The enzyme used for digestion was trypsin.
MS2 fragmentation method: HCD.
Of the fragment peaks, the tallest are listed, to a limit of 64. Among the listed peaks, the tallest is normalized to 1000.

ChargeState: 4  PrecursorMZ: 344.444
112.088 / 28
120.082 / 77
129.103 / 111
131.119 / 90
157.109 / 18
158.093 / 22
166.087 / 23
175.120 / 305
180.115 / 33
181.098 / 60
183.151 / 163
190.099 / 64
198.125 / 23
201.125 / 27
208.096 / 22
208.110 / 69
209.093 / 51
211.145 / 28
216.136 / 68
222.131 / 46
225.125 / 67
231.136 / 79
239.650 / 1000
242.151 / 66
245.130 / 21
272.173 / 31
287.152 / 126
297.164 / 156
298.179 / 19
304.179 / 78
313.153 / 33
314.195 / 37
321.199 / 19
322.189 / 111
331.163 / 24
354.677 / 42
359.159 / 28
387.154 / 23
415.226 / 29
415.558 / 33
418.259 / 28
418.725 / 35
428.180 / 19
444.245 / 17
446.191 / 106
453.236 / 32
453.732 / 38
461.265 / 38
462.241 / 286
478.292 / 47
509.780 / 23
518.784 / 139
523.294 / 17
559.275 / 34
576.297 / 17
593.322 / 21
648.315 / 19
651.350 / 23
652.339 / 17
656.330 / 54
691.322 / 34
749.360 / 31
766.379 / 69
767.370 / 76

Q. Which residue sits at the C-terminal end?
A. Arginine, written R.

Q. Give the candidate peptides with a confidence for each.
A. IQPISKDDFRR
Conf.: very strong, 99%

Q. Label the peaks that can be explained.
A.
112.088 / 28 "imm. R-NH3"
120.082 / 77 "imm. F"
129.103 / 111 "unknown"
131.119 / 90 "unknown"
157.109 / 18 "y1-H2O+"
158.093 / 22 "y1-NH3+"
166.087 / 23 "unknown"
175.120 / 305 "y1+"
180.115 / 33 "unknown"
181.098 / 60 "unknown"
183.151 / 163 "internal PI-CO"
190.099 / 64 "unknown"
198.125 / 23 "internal SK-H2O"
201.125 / 27 "internal IS"
208.096 / 22 "unknown"
208.110 / 69 "unknown"
209.093 / 51 "unknown"
211.145 / 28 "internal PI"
216.136 / 68 "internal SK"
222.131 / 46 "unknown"
225.125 / 67 "b2-NH3+"
231.136 / 79 "y3-NH3++"
239.650 / 1000 "y3++"
242.151 / 66 "b2+"
245.130 / 21 "unknown"
272.173 / 31 "unknown"
287.152 / 126 "unknown"
297.164 / 156 "y4++"
298.179 / 19 "internal PIS"
304.179 / 78 "internal FR"
313.153 / 33 "internal SKD-H2O"
314.195 / 37 "y2-NH3+"
321.199 / 19 "unknown"
322.189 / 111 "unknown"
331.163 / 24 "internal SKD"
354.677 / 42 "y5++"
359.159 / 28 "internal KDD"
387.154 / 23 "unknown"
415.226 / 29 "unknown"
415.558 / 33 "unknown"
418.259 / 28 "unknown"
418.725 / 35 "y6++"
428.180 / 19 "unknown"
444.245 / 17 "internal ISKD"
446.191 / 106 "internal SKDD"
453.236 / 32 "y7-H2O++"
453.732 / 38 "y7-NH3++"
461.265 / 38 "y3-NH3+"
462.241 / 286 "y7++"
478.292 / 47 "y3+"
509.780 / 23 "y8-H2O++"
518.784 / 139 "y8++"
523.294 / 17 "unknown"
559.275 / 34 "unknown"
576.297 / 17 "y4-NH3+"
593.322 / 21 "y4+"
648.315 / 19 "unknown"
651.350 / 23 "unknown"
652.339 / 17 "unknown"
656.330 / 54 "internal PISKDD"
691.322 / 34 "y5-NH3+"
749.360 / 31 "unknown"
766.379 / 69 "unknown"
767.370 / 76 "unknown"

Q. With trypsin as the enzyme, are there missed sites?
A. 2 found, after K6 and R10.

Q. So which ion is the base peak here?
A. The peak at m/z 239.650 is assigned to y3++, which represents the last 3 residues (FRR), charge 2+.

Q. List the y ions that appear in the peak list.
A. y1, y3, y4, y5, y6, y7 and y8.